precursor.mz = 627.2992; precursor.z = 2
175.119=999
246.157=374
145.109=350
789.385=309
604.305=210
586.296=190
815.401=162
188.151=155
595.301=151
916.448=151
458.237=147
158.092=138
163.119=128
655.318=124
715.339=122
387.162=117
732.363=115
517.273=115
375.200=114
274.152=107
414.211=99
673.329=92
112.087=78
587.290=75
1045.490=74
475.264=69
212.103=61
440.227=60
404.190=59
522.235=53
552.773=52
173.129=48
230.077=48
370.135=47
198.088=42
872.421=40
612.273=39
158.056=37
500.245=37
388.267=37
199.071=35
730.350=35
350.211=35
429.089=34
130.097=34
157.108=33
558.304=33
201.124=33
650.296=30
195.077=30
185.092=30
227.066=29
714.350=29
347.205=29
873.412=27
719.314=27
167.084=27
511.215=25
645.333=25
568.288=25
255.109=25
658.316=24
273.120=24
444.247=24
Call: [iTRAQ4plex]-ETM[Oxidation]QSLNDR
ID confidence: 0.99
Other candidates: n/a
Mods: an iTRAQ 4-plex tag on the N-terminus and oxidation on M3
Molecular formula: C46[13C]3H84N15[15N]O20S
Calculated mass: 1252.5840 Da
Error: -0.1 ppm
Explained intensity: 68%
Backbone bonds with an ion: 7 of 8
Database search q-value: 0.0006
Residues whose order the peaks leave open: N7-D8
Interpreted peaks: R-NH3 immonium at 112.087 | intact tag at 145.109 | y1-H2O at 157.108 | y1-NH3 at 158.092 | internal SL-CO at 173.129 | y1 at 175.119 | internal SL at 201.124 | internal ND at 230.077 | a1 at 246.157 | y2-NH3 at 273.120 | b1 at 274.152 | a2 at 347.205 | b2 at 375.200 | y3-NH3 at 387.162 | y3 at 404.190 | b3-CH4SO at 458.237 | y4-NH3 at 500.245 | y4 at 517.273 | b3 at 522.235 | y5-H2O at 586.296 | precursor-CH4SO 2+ at 595.301 | y5 at 604.305 | b4 at 650.296 | b5-CH4SO at 673.329 | y6-H2O at 714.350 | y6-NH3 at 715.339 | b5-H2O at 719.314 | y6 at 732.363 | y7-CH4SO at 815.401 | y8-CH4SO at 916.448

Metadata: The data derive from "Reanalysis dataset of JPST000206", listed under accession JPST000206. In terms of species, the sample is from Homo sapiens. Sample details: strain: HCT116; material: cells; extract: IMAC phosphopeptide enrichment; itraq mix: metastatic clone (116, 117) and non-metastatic parent clone (114, 115). Digestion protease: trypsin. Note that the instrument was LTQ Orbitrap Velos.